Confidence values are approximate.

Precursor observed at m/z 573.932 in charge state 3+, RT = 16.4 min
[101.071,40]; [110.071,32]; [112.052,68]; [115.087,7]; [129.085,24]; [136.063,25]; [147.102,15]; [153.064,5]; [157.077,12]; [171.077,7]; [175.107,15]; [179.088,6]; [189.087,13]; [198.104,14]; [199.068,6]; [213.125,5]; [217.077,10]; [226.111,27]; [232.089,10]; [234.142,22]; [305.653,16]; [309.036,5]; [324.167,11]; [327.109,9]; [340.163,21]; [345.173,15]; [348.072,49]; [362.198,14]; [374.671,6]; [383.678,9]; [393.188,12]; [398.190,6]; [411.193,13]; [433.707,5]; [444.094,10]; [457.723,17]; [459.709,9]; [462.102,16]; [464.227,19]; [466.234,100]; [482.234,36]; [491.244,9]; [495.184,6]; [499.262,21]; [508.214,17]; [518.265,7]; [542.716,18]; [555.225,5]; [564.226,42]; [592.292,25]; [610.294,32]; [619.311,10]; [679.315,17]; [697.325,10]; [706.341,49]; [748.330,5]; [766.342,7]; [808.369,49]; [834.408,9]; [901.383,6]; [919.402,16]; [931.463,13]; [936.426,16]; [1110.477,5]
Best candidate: HSVSAQSSQTDTEQSK, high, 99%
Chemical formula: C67H110N22O31; Explained intensity: 39%; Backbone bonds with an ion: 11 of 15; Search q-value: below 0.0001; From protein: RRP1B protein (RCJMB04_2g2, Q5F481); Organism: Gallus gallus
Labelled peaks:
* 808.369 = y7
* 101.071 = imm Q
* 482.234 = b5
* 610.294 = b6
* 110.071 = imm H
* 592.292 = y5
* 234.142 = y2
* 340.163 = b7-18^2
* 464.227 = b5-18
* 679.315 = b7-18
* 919.402 = y8-17
* 305.653 = b6^2
* 936.426 = y8
* 345.173 = y3-17
* 362.198 = y3
* 411.193 = b4
* 393.188 = b4-18
* 324.167 = b3
* 697.325 = b7
* 491.244 = y4
* 383.678 = b8-18^2
* 459.709 = y8-18^2
* 766.342 = b8-18
* 1110.477 = y10

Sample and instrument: Sample from Gallus gallus. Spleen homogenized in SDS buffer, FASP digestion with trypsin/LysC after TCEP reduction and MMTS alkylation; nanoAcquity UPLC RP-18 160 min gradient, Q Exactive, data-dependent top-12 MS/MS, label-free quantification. Proteins were subjected to digestion with trypsin. The mass spectrometer used for acquisition was Q Exactive.